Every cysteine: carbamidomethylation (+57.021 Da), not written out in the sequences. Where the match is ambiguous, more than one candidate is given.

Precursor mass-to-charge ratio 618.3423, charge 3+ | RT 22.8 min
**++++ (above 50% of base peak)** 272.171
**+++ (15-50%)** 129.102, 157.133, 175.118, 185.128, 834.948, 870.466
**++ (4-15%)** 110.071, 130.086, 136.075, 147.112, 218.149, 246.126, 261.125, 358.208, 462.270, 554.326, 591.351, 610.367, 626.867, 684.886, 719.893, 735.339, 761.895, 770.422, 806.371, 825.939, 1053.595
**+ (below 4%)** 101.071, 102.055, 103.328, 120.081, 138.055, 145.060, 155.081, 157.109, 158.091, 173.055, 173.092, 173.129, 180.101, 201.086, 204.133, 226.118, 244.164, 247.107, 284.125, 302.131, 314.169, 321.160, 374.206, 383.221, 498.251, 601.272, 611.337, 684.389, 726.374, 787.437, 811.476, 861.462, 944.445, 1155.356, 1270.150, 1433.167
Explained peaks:
ion	m/z
y1 +K	147.112
y2 +A	218.149
y7	811.476
y9 +NK	1053.595
y10^2+ +K	591.351
y11^2+ +A	626.867
y12^2+ +D	684.389
y13^2+ +A	719.893
y14^2+ +T	770.422
y15^2+ +E	834.948
y16^2+ +A	870.466
b2 +IA	185.128
b3 +E	314.169
b6 +TAD	601.272
b14^2+	761.895
y1-H2O	129.102
y1-NH3	130.086
y15-H2O^2+	825.939
y16-H2O^2+	861.462
a2	157.133
int. TA-H2O	155.081
int. TA	173.092
int. AE	201.086
imm E	102.055
imm H	110.071
Top hit: IAETADAKNKIQ(+0.98)THLAK
Confidence: 80%
Also possible: IAETADAKN(+0.98)KIQTHLAK (confidence 15%)
Localization is not certain.
Protein: Tektin-3 (TEKT3, Q9BXF9)
Residues: 351-367
Observed mass: 1852.005 Da

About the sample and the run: Sample organism: Homo sapiens. The sample: material: ejaculated spermatozoa. Cleaved with trypsin. Fragmentation mode: HCD.